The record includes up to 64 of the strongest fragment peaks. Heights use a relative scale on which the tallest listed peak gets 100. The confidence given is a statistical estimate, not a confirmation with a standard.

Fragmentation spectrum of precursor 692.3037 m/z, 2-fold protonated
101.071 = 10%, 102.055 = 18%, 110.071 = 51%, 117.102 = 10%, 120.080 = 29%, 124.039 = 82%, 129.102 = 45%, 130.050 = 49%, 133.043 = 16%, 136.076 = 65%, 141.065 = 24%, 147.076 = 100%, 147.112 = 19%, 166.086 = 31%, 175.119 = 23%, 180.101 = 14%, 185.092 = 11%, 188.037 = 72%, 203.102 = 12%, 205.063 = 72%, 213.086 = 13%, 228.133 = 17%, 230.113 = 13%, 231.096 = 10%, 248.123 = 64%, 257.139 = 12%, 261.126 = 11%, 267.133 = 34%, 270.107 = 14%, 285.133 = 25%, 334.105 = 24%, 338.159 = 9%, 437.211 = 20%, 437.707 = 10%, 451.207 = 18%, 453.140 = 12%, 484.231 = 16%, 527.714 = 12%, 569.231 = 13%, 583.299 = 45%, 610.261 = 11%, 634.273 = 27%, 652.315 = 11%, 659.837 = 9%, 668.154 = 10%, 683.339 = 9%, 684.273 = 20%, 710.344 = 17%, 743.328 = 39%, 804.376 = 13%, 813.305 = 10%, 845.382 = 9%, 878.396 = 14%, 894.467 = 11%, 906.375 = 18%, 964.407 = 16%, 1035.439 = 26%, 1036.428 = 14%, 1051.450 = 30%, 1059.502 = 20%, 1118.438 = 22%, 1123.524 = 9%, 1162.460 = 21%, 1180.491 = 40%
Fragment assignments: 147.076: y1+ +Q; 248.123: y2+ +T; 285.133: b2+ +HF; 484.231: b5+ +AGA; 583.299: b6+ +V; 743.328: b7+ +C[Carbamidomethyl]; 1035.439: b9+ +YE; 130.050: y1-NH3+; 230.113: y2-H2O+; 231.096: y2-NH3+; 338.159: b3-H2O+; 610.261: b11-H2O++; 257.139: a2+; 228.133: int GAV; 453.140: int C[Carbamidomethyl]YE; 101.071: imm(Q); 102.055: imm(E); 110.071: imm(H); 120.080: imm(F); 133.043: imm(C(cam)); 136.076: imm(Y)
Top candidate: HFAGAVC[Carbamidomethyl]YETTQ, 0.99
Modifications: carbamidomethylation on C7
Molecular formula: C60H86N16O20S
Error: +0.3 ppm
Share of listed intensity explained: 40%
Bond coverage: 7 of 11
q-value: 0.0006
Species: Homo sapiens
Measured neutral mass: 1382.593 Da
Specificity: one end was not made by the enzyme
Residues the ladder does not order: H1-F2, A3-A5, Y8-E9

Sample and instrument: Species of origin: Homo sapiens. Sample conditions: material: cells; treatment: bait: FLAG-S-USP46; extract: tandem affinity purification (anti-FLAG then S-protein). enzyme=trypsin. Instrument: Q Exactive (fragmentation by HCD).